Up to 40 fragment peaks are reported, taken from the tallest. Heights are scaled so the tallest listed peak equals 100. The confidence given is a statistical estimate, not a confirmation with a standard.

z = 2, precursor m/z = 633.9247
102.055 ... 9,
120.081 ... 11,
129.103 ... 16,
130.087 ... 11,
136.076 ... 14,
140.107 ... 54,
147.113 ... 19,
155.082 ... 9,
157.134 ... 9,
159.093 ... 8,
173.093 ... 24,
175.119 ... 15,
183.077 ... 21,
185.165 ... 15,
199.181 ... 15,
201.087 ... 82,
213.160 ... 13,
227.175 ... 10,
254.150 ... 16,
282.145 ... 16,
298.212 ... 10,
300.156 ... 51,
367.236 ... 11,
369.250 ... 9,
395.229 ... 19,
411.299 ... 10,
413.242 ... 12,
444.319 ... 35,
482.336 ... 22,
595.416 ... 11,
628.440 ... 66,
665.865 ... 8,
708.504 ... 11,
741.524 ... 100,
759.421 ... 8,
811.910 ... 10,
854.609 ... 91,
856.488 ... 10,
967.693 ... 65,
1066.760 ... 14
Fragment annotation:
102.055,a1
129.103,y1-H2O
130.087,y1-NH3
147.113,y1
173.093,a2
183.077,b2-H2O
185.165,VL-CO internal
199.181,LL-CO internal
201.087,b2
213.160,VL internal
227.175,LL internal
282.145,b3-H2O
298.212,LK(prop) internal
300.156,b3
369.250,K(prop)K(prop) internal
395.229,b4-H2O
411.299,LLK(prop) internal
413.242,b4
444.319,y3
482.336,LK(prop)K(prop) internal
595.416,LLK(prop)K(prop) internal
628.440,y4
741.524,y5
854.609,y6
967.693,y7
1066.760,y8
Candidates:
  EAVLLLK(prop)K(prop)LK - fairly high
Modified residues: propionylation on K7 and propionylation on K8
Elemental formula: C61H111N13O15
Monoisotopic mass: 1265.8323 Da
Share of listed intensity explained: 80%
Bonds covered: 7 of 9
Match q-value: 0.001
Source protein: Large ribosomal subunit protein uL4 (RPL4, P36578)
Protein positions: 166-175
Taxon: Homo sapiens
Observed mass: 1265.835 Da
Order not fixed by the main ion series: E1-A2, K8-L9

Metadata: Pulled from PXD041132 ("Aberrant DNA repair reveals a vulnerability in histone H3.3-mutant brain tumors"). Derived from Homo sapiens. Sample conditions: strain: U2OS; material: cells (histone gel bands from total extract). Cleaved with trypsin. Measured on Q Exactive HF (HCD).